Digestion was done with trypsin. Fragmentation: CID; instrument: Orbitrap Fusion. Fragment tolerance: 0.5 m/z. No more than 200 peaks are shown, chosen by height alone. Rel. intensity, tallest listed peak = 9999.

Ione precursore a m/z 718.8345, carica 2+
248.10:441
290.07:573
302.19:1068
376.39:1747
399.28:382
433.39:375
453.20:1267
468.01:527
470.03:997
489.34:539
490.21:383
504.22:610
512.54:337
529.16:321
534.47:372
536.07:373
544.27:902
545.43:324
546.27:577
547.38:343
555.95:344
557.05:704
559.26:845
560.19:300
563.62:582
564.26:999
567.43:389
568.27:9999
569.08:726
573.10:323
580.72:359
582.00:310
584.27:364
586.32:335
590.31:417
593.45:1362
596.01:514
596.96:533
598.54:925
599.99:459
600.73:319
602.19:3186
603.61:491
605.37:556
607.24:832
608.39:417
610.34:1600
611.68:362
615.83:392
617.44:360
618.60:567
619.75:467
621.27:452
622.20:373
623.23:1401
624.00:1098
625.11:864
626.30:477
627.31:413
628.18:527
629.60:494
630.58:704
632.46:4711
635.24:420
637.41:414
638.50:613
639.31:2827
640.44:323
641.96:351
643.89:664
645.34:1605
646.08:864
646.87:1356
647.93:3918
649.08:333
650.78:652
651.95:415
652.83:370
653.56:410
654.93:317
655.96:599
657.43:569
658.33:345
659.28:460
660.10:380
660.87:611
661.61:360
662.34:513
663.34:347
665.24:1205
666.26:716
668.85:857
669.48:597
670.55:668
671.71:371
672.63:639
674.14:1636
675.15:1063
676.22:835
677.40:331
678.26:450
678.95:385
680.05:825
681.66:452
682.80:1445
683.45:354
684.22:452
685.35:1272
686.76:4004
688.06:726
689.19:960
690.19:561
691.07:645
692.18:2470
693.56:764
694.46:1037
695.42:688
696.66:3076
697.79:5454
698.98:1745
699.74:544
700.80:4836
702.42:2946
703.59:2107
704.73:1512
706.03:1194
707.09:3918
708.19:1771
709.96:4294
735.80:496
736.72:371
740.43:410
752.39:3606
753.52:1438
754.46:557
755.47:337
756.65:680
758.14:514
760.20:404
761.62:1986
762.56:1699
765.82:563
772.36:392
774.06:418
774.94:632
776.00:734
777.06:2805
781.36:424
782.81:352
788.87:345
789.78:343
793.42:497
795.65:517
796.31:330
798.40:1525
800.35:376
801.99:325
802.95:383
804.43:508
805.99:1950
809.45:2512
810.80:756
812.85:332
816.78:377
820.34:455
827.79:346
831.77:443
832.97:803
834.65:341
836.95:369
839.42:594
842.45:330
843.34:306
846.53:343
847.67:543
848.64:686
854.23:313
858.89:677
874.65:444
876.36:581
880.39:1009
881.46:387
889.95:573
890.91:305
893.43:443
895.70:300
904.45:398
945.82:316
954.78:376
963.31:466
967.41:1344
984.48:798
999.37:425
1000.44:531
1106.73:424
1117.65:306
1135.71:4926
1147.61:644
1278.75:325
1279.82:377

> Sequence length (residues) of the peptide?
Peptide length = 11 residues.

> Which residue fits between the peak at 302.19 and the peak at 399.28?
The residue mass of proline (P) is 97.05, which matches the gap of 97.09.

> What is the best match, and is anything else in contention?
(ac)-MQPASAK(ac)WYDR - 99%

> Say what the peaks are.
  639.31 y4
  809.45 y5
  880.39 y6
  1135.71 y9
  568.27 y9^2+
  632.46 y10^2+
  302.19 b2
  399.28 b3
  470.03 b4
  798.40 b7
  984.48 b8
  1147.61 b9
  610.34 b6-H2O
  453.20 y3 or b4-NH3
  967.41 y7 or b8-NH3
  709.96 p-H2O^2+
  640.44 y4 isotope
  881.46 y6 isotope

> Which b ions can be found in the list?
b2, b3, b4, b7, b8 and b9.

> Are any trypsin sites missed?
No, none.